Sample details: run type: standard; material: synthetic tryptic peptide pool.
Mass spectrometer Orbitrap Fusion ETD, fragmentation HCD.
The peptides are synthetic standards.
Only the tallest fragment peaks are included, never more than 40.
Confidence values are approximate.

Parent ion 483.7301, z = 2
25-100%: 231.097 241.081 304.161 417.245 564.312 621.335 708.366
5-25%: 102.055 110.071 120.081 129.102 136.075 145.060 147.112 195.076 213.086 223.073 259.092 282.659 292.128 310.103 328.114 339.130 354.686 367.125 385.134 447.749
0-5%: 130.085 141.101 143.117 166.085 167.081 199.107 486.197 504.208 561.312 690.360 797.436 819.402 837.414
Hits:
  EESGFLRE (prob. 99%)
Precursor error: +0.2 ppm | Intensity explained: 73% | Bond coverage: 7 of 7 | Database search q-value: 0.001 | Peptide ends: one end was not made by the enzyme
Fragment ions:
102.055,a1
120.081,imm F
145.060,int. SG
231.097,a2
241.081,b2-H2O
259.092,b2
282.659,y4 2+
292.128,int. SGF
304.161,y2
328.114,b3-H2O
354.686,y6 2+
385.134,b4-H2O
417.245,y3
564.312,y4
621.335,y5
690.360,y6-H2O
708.366,y6
819.402,b7
837.414,y7